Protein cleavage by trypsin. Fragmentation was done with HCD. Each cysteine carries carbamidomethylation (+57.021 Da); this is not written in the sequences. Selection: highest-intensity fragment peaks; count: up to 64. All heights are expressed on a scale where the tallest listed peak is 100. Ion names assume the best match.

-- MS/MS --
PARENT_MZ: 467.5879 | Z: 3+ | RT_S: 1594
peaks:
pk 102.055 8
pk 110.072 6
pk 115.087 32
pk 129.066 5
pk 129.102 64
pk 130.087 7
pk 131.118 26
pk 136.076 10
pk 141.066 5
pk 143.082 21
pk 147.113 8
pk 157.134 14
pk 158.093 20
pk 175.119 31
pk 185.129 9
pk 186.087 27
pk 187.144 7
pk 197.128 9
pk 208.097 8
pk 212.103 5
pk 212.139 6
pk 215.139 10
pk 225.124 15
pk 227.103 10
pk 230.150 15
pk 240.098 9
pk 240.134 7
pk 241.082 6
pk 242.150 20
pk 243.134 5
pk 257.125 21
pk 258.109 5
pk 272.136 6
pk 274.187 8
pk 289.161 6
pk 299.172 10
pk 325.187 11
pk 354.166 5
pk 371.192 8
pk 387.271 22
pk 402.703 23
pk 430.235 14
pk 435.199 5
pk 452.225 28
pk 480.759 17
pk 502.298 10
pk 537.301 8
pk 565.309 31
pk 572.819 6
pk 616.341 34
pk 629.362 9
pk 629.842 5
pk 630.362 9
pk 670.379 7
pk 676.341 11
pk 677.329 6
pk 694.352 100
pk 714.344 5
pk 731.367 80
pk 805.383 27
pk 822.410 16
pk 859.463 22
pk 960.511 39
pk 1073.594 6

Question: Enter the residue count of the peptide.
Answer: A total of 13 residues.

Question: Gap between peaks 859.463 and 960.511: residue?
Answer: With a residue mass of 101.048, threonine (T) matches the gap of 101.048.

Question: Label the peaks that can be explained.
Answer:
175.119 → y(1)
274.187 → y(2)
387.271 → y(3)
502.298 → y(4)
616.341 → y(5)
731.367 → y(6)
859.463 → y(7)
430.235 → y(7) 2+
960.511 → y(8)
480.759 → y(8) 2+
1073.594 → y(9)
537.301 → y(9) 2+
572.819 → y(10) 2+
629.842 → y(11) 2+
143.082 → b(2)
257.125 → b(3)
158.093 → y(1)-NH3
714.344 → y(6)-NH3
240.098 → b(3)-NH3
115.087 → a(2)
299.172 → NAI internal

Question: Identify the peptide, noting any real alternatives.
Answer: {"AANAITKN(+0.98)NDLVR": "95%"}

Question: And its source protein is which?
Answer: Tropomodulin-3 (TMOD3, Q9NYL9, Homo sapiens), residues 331 to 343.

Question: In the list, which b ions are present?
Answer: b2 and b3.

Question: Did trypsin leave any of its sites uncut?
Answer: 1 missed: after K7.